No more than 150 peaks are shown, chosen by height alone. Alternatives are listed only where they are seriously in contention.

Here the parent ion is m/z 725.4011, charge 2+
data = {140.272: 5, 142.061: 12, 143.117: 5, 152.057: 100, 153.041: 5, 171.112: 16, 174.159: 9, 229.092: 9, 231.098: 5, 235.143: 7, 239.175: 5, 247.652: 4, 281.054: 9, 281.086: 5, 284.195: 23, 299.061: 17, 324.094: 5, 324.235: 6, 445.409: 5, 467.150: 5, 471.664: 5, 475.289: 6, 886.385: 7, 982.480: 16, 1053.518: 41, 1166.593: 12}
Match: VALLASQYESQIK, fairly confident
Molecular formula: C65H108N16O21
Calculated monoisotopic mass: 1448.7875 Da
Error: +0.1 ppm
Explained intensity: 35%
Bond coverage: 5 of 12
From protein: Serine/threonine-protein kinase SULU (kin-18, P46549)
Interpreted peaks: 1053.52 [y9+], 284.20 [b3+], 171.11 [b2+], 982.48 [y8+], 1166.59 [y10+], 475.29 [y4+], 143.12 [a2+]

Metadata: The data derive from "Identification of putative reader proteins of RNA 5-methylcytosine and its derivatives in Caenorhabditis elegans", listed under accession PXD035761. The sample derives from Caenorhabditis elegans. Recorded for this sample: material: whole worm lysate, RNA bait pulldown; time: gravid adult; medium: NGM plates with E. coli HB101. The sample was digested using trypsin. Mass spectrometer used: Q Exactive. These are deconvoluted peaks, so an ion of higher charge, the precursor included, can appear at its 1+ m/z.